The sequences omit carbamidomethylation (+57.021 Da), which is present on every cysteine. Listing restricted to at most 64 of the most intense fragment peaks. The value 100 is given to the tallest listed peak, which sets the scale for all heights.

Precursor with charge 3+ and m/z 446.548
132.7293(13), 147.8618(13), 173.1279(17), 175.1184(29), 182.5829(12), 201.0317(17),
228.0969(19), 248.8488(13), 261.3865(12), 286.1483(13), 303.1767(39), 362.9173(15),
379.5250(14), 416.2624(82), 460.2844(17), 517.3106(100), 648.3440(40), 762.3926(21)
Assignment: GCTGSLNMTLQR
Conf.: very strong, 99%
Alternatives: none
Modifications: only the fixed ones; Molecular formula: C52H92N18O19S2; Monoisotopic mass: 1336.6228 Da; Intensity explained: 67%; Bonds covered: 6 of 11; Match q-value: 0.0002; Source protein: PDZ and LIM domain protein 5 (PDLIM5, Q96HC4); Protein's organism: Homo sapiens
Assigned peaks:
132.7293(13) [?], 147.8618(13) [?], 173.1279(17) [?], 175.1184(29) [y1], 182.5829(12) [?], 201.0317(17) [?],
228.0969(19) [?], 248.8488(13) [?], 261.3865(12) [?], 286.1483(13) [y2-NH3], 303.1767(39) [y2], 362.9173(15) [?],
379.5250(14) [?], 416.2624(82) [y3], 460.2844(17) [?], 517.3106(100) [y4], 648.3440(40) [y5], 762.3926(21) [y6]

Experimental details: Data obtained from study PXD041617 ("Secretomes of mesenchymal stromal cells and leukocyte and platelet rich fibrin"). The sample is from Homo sapiens. Sample details: material: L-PRF conditioned medium; extract: conditioned medium, 3 kDa ultrafiltration. Protease for the digest: trypsin. The fragmentation method was HCD, and the measurements were made on LTQ Orbitrap Elite.